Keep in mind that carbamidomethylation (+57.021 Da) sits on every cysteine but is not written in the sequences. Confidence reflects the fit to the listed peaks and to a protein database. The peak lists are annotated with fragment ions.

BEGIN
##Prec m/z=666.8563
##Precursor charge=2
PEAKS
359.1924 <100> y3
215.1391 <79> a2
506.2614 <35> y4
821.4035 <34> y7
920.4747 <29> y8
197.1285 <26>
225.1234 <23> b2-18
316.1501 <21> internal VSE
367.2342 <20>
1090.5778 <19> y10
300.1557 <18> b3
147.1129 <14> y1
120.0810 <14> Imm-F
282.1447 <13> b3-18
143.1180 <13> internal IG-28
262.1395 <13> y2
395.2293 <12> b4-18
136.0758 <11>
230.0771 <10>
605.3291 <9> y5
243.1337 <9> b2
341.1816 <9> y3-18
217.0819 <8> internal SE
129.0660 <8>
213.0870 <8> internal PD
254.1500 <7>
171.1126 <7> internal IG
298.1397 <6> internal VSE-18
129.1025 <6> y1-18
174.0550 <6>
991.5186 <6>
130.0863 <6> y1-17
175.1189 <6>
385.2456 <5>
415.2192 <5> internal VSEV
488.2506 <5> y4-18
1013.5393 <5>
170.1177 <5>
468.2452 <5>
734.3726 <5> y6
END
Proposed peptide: EIGLVSEVFPDK (secure)
Mods: none; Molecular formula: C61H97N13O20; Monoisotopic mass: 1331.6973 Da; Precursor error: +0.6 ppm; Intensity explained: 81%; Cleavages seen: 10 of 11; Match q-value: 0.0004; Measured neutral mass: 1331.698 Da; Order not fixed by the main ion series: E1-I2

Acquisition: Species in the dataset: Spodoptera frugiperda and Trichoplusia ni. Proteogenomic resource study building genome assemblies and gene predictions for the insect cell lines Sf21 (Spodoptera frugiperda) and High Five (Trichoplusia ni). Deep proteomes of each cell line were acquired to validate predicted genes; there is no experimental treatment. Recorded for this sample: strain: Sf21; material: cells; extract: tryptic peptides, high pH reversed-phase prefractionated; method: MaxQuant Andromeda peak list, HCD FTMS. Cleaved with trypsin. Where isotope peaks gave a fragment's charge, it was converted to its singly charged m/z.